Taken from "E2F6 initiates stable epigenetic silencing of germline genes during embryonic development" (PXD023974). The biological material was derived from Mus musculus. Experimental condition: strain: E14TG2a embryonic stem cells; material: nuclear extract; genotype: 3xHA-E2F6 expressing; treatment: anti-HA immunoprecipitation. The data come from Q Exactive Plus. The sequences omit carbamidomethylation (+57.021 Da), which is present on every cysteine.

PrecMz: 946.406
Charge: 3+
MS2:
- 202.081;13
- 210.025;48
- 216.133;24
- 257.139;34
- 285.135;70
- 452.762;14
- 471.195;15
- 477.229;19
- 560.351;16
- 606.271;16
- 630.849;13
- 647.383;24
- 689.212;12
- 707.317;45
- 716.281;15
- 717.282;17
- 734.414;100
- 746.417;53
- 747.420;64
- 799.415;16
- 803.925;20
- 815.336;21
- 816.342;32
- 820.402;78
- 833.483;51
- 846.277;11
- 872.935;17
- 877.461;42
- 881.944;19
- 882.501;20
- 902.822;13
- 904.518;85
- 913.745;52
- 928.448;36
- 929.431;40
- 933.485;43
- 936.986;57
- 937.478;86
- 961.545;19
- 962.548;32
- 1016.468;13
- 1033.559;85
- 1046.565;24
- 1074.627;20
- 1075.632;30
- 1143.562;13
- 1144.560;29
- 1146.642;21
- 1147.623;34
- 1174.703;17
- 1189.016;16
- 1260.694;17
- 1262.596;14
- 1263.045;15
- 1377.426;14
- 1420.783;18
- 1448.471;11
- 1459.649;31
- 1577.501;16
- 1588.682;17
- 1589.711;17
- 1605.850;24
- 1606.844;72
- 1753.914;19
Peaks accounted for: 560.351 (y5), 647.383 (y6), 734.414 (y7), 833.483 (y8), 904.518 (y9), 452.762 (y9++), 1033.559 (y10), 1146.642 (y11), 1260.694 (y12), 630.849 (y12++), 216.133 (b2), 1377.426 (b11), 689.212 (b11++), 1448.471 (b12), 1577.501 (b13), 846.277 (b14++), 902.822 (b15++), 1189.016 (y22-H3PO4++), 913.745 (precursor-H3PO4+++)
Sequence: SKFDS[Phospho]DEEDEDAENLEAVSSGKVTR - probable, 90% / S[Phospho]KFDSDEEDEDAENLEAVSSGKVTR - unlikely, 5%
Mods: phosphorylation on S5; Intensity explained: 30%; Bond coverage: 11 of 24; Taxon: Mus musculus; Precursor neutral mass: 2836.196 Da; Order taken from the database: S1-K2, F3-D11, G21-R25